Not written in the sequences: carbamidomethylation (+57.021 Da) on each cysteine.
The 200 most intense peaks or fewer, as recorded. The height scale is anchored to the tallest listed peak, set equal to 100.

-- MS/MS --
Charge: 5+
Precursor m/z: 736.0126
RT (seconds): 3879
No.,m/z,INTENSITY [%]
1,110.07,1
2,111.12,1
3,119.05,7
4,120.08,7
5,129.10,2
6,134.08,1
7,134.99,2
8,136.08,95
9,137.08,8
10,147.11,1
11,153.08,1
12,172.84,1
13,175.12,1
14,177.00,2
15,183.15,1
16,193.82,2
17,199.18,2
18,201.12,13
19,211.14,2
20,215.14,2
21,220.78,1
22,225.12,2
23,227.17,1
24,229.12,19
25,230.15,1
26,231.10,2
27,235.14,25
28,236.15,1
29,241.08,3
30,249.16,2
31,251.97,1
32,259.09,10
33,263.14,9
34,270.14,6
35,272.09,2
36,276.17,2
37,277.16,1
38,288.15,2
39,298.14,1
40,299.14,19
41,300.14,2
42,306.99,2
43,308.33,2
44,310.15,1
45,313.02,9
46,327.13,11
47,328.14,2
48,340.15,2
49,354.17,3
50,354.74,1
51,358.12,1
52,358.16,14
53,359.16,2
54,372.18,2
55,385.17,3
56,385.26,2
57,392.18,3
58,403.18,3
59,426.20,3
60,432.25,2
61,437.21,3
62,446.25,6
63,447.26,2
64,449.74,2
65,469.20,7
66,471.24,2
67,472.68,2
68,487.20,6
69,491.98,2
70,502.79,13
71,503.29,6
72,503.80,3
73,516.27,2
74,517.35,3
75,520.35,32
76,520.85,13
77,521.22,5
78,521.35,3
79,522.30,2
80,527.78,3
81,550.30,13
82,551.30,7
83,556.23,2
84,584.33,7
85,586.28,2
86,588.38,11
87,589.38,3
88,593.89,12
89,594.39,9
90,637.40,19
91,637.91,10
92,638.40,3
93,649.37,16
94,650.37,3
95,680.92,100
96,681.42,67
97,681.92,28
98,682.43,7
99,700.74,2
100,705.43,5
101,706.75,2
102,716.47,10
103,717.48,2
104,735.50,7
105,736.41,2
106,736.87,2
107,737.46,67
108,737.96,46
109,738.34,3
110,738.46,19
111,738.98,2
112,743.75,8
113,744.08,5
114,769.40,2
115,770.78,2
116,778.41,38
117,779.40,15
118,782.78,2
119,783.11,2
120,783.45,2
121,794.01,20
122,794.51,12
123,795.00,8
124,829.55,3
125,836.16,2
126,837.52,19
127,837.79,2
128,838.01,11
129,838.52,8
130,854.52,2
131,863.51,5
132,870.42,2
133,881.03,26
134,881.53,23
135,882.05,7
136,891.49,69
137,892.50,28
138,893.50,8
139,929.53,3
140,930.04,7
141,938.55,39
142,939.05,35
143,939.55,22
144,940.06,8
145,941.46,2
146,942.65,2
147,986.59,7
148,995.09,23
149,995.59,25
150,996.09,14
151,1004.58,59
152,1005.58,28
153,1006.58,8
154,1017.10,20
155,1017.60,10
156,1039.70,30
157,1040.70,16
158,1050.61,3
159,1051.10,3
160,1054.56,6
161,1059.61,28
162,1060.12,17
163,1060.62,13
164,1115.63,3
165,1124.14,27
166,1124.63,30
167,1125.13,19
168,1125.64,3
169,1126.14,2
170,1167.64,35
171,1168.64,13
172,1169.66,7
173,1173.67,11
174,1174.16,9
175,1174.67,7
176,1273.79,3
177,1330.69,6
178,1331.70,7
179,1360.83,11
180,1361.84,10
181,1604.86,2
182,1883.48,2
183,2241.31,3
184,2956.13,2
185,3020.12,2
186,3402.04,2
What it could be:
* ADIHLVELLYYVEELDSSLISSFPLLKALKTR | secure, 99%
Molecular formula: C171H275N39O50
Monoisotopic mass: 3675.0175 Da
Explained intensity: 78%
Backbone bonds with an ion: 26 of 31
Matched peaks: 110.07 = Imm-H; 120.08 = Imm-F; 136.08 = Imm-Y; 137.08 = Imm-Y iso1; 175.12 = y1; 183.15 = internal-PL-CO; 199.18 = internal-LL-CO; 201.12 = internal-SL; 211.14 = internal-PL; 227.17 = internal-LL; 229.12 = internal-DI; 231.10 = internal-EE-CO; 235.14 = internal-YV-CO; 236.15 = internal-YV-CO iso1; 241.08 = internal-EE-H2O; 249.16 = internal-LY-CO; 259.09 = internal-EE; 263.14 = internal-YV; 270.14 = internal-SSL-H2O; 276.17 = y2; 277.16 = internal-LY; 288.15 = internal-SSL; 299.14 = internal-YY-CO; 300.14 = internal-YY-CO iso1; 327.13 = internal-YY; 328.14 = internal-YY iso1; 340.15 = internal-VEE-H2O; 354.17 = internal-EEL-H2O; 358.16 = internal-VEE; 359.16 = internal-VEE iso1; 372.18 = internal-EEL; 392.18 = internal-YVE; 403.18 = internal-LDSS; 426.20 = internal-YYV; 437.21 = b4; 446.25 = b8²⁺; 471.24 = internal-VEEL; 487.20 = internal-EELD; 491.98 = y13³⁺; 502.79 = b9²⁺; 503.29 = b9²⁺ iso1; 517.35 = y4; 520.35 = y9²⁺; 520.85 = y9²⁺ iso1; 521.22 = internal-YVEE; 521.35 = y9²⁺ iso2; 522.30 = a5; 550.30 = b5; 551.30 = b5 iso1; 584.33 = b10²⁺; 588.38 = y5; 589.38 = y5 iso1; 593.89 = y10²⁺; 594.39 = y10²⁺ iso1; 637.40 = y11²⁺; 637.91 = y11²⁺ iso1; 638.40 = y11²⁺ iso2; 649.37 = b6; 650.37 = b6 iso1; 680.92 = y12²⁺; 681.42 = y12²⁺ iso1; 681.92 = y12²⁺ iso2; 682.43 = y12²⁺ iso3; 706.75 = y19³⁺; 716.47 = y6; 717.48 = y6 iso1; 778.41 = b7; 782.78 = y21³⁺; 783.11 = y21³⁺ iso1; 783.45 = y21³⁺ iso2; 794.01 = y14²⁺; 794.51 = y14²⁺ iso1; 795.00 = y14²⁺ iso2; 837.52 = y15²⁺; 881.03 = y16²⁺; 881.53 = y16²⁺ iso1; 891.49 = b8; 892.50 = b8 iso1; 893.50 = b8 iso2; 930.04 = y17-NH3²⁺; 938.55 = y17²⁺; 939.05 = y17²⁺ iso1; 939.55 = y17²⁺ iso2; 940.06 = y17²⁺ iso3; 942.65 = y8; 986.59 = y18-NH3²⁺; 995.09 = y18²⁺; 995.59 = y18²⁺ iso1; 996.09 = y18²⁺ iso2; 1004.58 = b9; 1005.58 = b9 iso1; 1006.58 = b9 iso2; 1039.70 = y9; 1040.70 = y9 iso1; 1050.61 = y19-H2O²⁺; 1059.61 = y19²⁺; 1060.12 = y19²⁺ iso1; 1060.62 = y19²⁺ iso2; 1115.63 = y20-NH3²⁺; 1124.14 = y20²⁺; 1167.64 = b10; 1168.64 = b10 iso1; 1173.67 = y21²⁺; 1174.16 = y21²⁺ iso1; 1174.67 = y21²⁺ iso2; 1273.79 = y11; 1330.69 = b11; 1331.70 = b11 iso1; 1360.83 = y12; 1361.84 = y12 iso1

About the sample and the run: Sample species: Homo sapiens. For digestion, trypsin was used. Fragmentation mode: HCD.